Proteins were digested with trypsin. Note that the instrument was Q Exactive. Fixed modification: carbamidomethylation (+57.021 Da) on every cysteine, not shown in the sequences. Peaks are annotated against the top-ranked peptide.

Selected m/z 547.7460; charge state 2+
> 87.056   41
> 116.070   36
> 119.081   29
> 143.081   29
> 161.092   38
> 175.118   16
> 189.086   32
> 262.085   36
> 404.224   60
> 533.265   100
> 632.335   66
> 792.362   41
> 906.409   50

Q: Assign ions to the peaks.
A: [(175.118, "y1 +R"), (404.224, "y4 +GTA"), (533.265, "y5 +E"), (632.335, "y6 +V"), (792.362, "y7 +C"), (906.409, "y8 +N"), (189.086, "b2 +ST"), (161.092, "a2"), (87.056, "Imm-N")]

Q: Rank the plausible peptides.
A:
1. STNCVEGTAR 0.99

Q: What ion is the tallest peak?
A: m/z 533.265 is due to y5, that is, the last 5 residues (EGTAR), charge 1+.

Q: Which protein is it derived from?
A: Sodium/potassium-transporting ATPase subunit alpha-1 (ATP1A1, Q08DA1), residues 244 to 253 (shared; other genes: 2).